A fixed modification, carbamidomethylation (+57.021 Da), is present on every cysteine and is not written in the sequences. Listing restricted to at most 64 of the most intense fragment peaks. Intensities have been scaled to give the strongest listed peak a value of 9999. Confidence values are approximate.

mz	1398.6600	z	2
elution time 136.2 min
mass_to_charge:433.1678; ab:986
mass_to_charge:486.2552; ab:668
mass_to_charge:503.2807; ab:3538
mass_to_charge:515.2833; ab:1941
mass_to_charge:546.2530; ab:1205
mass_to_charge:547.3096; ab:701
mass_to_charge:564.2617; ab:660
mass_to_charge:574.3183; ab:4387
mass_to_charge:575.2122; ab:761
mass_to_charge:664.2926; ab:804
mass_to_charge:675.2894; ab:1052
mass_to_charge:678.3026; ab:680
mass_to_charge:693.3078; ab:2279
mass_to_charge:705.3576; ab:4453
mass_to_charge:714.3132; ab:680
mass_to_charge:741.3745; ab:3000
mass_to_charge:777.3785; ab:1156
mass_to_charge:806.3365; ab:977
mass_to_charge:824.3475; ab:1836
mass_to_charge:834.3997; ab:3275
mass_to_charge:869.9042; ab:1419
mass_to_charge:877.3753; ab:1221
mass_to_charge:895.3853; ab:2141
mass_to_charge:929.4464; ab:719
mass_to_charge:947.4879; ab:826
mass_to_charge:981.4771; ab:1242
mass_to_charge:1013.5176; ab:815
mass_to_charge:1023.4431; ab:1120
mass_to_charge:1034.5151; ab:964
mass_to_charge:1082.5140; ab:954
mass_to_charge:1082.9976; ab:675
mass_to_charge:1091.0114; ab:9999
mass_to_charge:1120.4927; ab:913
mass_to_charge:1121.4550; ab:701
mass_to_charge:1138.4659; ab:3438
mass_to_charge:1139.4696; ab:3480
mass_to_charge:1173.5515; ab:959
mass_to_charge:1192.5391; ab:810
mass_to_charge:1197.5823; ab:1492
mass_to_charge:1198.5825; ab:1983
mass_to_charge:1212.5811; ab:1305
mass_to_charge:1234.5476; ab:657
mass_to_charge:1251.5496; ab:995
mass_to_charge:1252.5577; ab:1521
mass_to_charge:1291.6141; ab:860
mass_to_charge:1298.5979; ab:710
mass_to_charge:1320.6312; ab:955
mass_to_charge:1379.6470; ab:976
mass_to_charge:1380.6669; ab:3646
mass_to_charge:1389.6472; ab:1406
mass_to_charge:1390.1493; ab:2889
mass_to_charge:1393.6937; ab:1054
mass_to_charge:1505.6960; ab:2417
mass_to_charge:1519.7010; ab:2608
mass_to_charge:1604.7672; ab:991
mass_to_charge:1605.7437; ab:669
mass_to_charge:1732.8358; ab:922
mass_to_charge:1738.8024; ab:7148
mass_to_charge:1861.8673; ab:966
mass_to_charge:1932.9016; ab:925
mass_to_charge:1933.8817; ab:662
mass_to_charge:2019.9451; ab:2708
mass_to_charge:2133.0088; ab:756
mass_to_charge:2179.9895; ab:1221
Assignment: VTGDQYISAEQVNAFCGSKPEPEAAK
Certainty: 99%
Monoisotopic mass: 2795.3072 Da
Bond coverage: 14 of 25
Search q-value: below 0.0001
Residues the ladder does not order: V1-T2, G3-D4, Q5-Y6, N13-A14, G17-K19, P20-E21, P22-K26
Fragment ions:
mass_to_charge:433.1678; ab:986; id:?
mass_to_charge:486.2552; ab:668; id:?
mass_to_charge:503.2807; ab:3538; id:?
mass_to_charge:515.2833; ab:1941; id:y5
mass_to_charge:546.2530; ab:1205; id:?
mass_to_charge:547.3096; ab:701; id:?
mass_to_charge:564.2617; ab:660; id:?
mass_to_charge:574.3183; ab:4387; id:?
mass_to_charge:575.2122; ab:761; id:?
mass_to_charge:664.2926; ab:804; id:b6
mass_to_charge:675.2894; ab:1052; id:?
mass_to_charge:678.3026; ab:680; id:?
mass_to_charge:693.3078; ab:2279; id:?
mass_to_charge:705.3576; ab:4453; id:?
mass_to_charge:714.3132; ab:680; id:?
mass_to_charge:741.3745; ab:3000; id:y7
mass_to_charge:777.3785; ab:1156; id:b7
mass_to_charge:806.3365; ab:977; id:?
mass_to_charge:824.3475; ab:1836; id:?
mass_to_charge:834.3997; ab:3275; id:?
mass_to_charge:869.9042; ab:1419; id:?
mass_to_charge:877.3753; ab:1221; id:?
mass_to_charge:895.3853; ab:2141; id:?
mass_to_charge:929.4464; ab:719; id:?
mass_to_charge:947.4879; ab:826; id:?
mass_to_charge:981.4771; ab:1242; id:?
mass_to_charge:1013.5176; ab:815; id:y10
mass_to_charge:1023.4431; ab:1120; id:?
mass_to_charge:1034.5151; ab:964; id:?
mass_to_charge:1082.5140; ab:954; id:?
mass_to_charge:1082.9976; ab:675; id:?
mass_to_charge:1091.0114; ab:9999; id:?
mass_to_charge:1120.4927; ab:913; id:?
mass_to_charge:1121.4550; ab:701; id:?
mass_to_charge:1138.4659; ab:3438; id:?
mass_to_charge:1139.4696; ab:3480; id:?
mass_to_charge:1173.5515; ab:959; id:y11
mass_to_charge:1192.5391; ab:810; id:b11
mass_to_charge:1197.5823; ab:1492; id:?
mass_to_charge:1198.5825; ab:1983; id:?
mass_to_charge:1212.5811; ab:1305; id:y22^2
mass_to_charge:1234.5476; ab:657; id:?
mass_to_charge:1251.5496; ab:995; id:?
mass_to_charge:1252.5577; ab:1521; id:?
mass_to_charge:1291.6141; ab:860; id:b12
mass_to_charge:1298.5979; ab:710; id:y24^2
mass_to_charge:1320.6312; ab:955; id:y12
mass_to_charge:1379.6470; ab:976; id:?
mass_to_charge:1380.6669; ab:3646; id:?
mass_to_charge:1389.6472; ab:1406; id:prec-H2O^2
mass_to_charge:1390.1493; ab:2889; id:prec-NH3^2
mass_to_charge:1393.6937; ab:1054; id:?
mass_to_charge:1505.6960; ab:2417; id:y14
mass_to_charge:1519.7010; ab:2608; id:?
mass_to_charge:1604.7672; ab:991; id:y15
mass_to_charge:1605.7437; ab:669; id:b15-H2O
mass_to_charge:1732.8358; ab:922; id:y16
mass_to_charge:1738.8024; ab:7148; id:?
mass_to_charge:1861.8673; ab:966; id:y17
mass_to_charge:1932.9016; ab:925; id:y18
mass_to_charge:1933.8817; ab:662; id:?
mass_to_charge:2019.9451; ab:2708; id:y19
mass_to_charge:2133.0088; ab:756; id:y20
mass_to_charge:2179.9895; ab:1221; id:?

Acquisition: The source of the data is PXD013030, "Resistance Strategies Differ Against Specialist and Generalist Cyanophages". Sample conditions: organism: Synechococcus; treatment: cyanophage infection. The protease here was trypsin. Measured on Q Exactive (HCD).